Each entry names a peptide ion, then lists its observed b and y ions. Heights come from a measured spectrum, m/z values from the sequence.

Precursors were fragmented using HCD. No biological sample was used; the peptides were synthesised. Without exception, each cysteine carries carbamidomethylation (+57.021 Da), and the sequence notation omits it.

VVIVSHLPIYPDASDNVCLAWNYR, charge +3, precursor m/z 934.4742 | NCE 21
175.119: 126 y1
199.144: 125 b2
312.228: 71 b3
338.182: 256 y2
411.297: 31 b4
423.266: 26 b8 2+
452.225: 623 y3
479.808: 19 b9 2+
491.732: 124 y7 2+
498.329: 17 b5
541.266: 49 y8 2+
561.340: 74 b10 2+
609.866: 18 b11 2+
635.388: 63 b6
638.305: 881 y4
655.801: 14 y10 2+
667.379: 56 b12 2+
702.898: 82 b13 2+
709.342: 643 y5
734.836: 31 y12 2+
746.414: 52 b14 2+
748.472: 396 b7
803.927: 37 b15 2+
822.426: 316 y6
840.875: 686 y14 2+
860.949: 176 b16 2+
910.483: 598 b17 2+
922.407: 185 y15 2+
958.608: 465 b9
982.456: 999 y7
990.498: 90 b18 2+
1027.475: 41 y17 2+
1047.040: 87 b19 2+
1081.525: 125 y8
1082.559: 220 b20 2+
1121.672: 684 b10
1175.599: 42 b21 2+
1195.568: 78 y9
1196.063: 11 y20 2+
1232.620: 10 b22 2+
1302.139: 29 y22 2+
1310.595: 61 y10
1314.152: 12 b23 2+
1333.751: 41 b12
1397.627: 78 y11
1404.789: 48 b13
1468.664: 21 y12
1491.821: 22 b14
1583.691: 13 y13
1606.848: 20 b15
1680.744: 45 y14
1720.891: 12 b16
1819.959: 26 b17

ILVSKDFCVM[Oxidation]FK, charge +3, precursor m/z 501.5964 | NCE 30
147.113: 121 y1
227.175: 413 b2
294.181: 151 y2
441.217: 129 y3
540.285: 96 y4
545.757: 415 y8 2+
589.273: 999 y9 2+
638.807: 957 y10 2+
678.838: 162 b11 2+
695.349: 481 y11 2+
700.316: 161 y5
847.384: 251 y6
962.411: 500 y7
1090.506: 79 y8
1177.538: 150 y9

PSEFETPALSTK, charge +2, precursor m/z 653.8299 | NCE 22
147.113: 153 y1
185.092: 842 b2
248.160: 168 y2
314.135: 999 b3
335.193: 448 y3
448.277: 85 y4
461.203: 517 b4
497.266: 68 y9 2+
561.787: 80 y10 2+
590.246: 612 b5
605.304: 124 y11 2+
616.366: 884 y6
691.293: 355 b6
717.414: 911 y7
846.457: 707 y8
859.383: 69 b8
972.467: 125 b9
993.525: 839 y9
1059.499: 67 b10
1122.568: 583 y10
1209.600: 487 y11